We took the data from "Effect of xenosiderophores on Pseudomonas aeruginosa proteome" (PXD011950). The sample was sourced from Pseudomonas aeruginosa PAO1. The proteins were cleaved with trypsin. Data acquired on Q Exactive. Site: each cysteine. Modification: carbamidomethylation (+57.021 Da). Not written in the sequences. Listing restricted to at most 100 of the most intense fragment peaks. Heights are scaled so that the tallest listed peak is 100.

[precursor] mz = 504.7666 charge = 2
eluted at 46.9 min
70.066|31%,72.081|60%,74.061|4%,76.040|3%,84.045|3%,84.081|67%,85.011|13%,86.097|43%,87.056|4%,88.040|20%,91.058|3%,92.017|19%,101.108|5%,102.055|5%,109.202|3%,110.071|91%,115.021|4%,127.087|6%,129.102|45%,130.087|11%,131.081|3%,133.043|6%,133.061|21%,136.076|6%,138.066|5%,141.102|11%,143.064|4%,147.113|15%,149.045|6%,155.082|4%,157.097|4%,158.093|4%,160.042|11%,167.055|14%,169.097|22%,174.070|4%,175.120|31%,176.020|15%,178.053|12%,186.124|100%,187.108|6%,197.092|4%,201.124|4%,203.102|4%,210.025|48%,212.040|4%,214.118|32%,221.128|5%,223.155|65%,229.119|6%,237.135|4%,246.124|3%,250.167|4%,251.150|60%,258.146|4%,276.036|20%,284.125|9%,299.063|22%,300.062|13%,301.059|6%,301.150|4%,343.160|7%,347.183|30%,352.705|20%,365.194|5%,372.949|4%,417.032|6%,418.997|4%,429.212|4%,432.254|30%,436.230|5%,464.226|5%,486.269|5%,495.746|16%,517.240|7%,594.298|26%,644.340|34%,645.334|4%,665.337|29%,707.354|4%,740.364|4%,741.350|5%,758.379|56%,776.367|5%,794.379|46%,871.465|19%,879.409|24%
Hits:
1) HLNPDGSLR - 0.98
Mods: none; Chemical formula: C42H69N15O14; Calculated monoisotopic mass: 1007.5148 Da; Backbone bonds with an ion: 5 of 8; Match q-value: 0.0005; Protein: Ribosomal RNA large subunit methyltransferase J (rlmJ, Q9HUF0); Protein positions: 86-94; Taxon: Pseudomonas aeruginosa; Precursor neutral mass: 1007.519 Da; Residues whose order the peaks leave open: P4-D5, G6-L8
Fragment ions: 70.066 is P immonium; 86.097 is L/I immonium; 87.056 is N immonium; 88.040 is D immonium; 110.071 is H immonium; 158.093 is y1-NH3; 175.120 is y1; 223.155 is a2; 251.150 is b2; 258.146 is GSL internal; 347.183 is b3-H2O; 365.194 is b3; 432.254 is y4; 436.230 is y8(2+); 644.340 is y6; 740.364 is y7-H2O; 741.350 is y7-NH3; 758.379 is y7; 871.465 is y8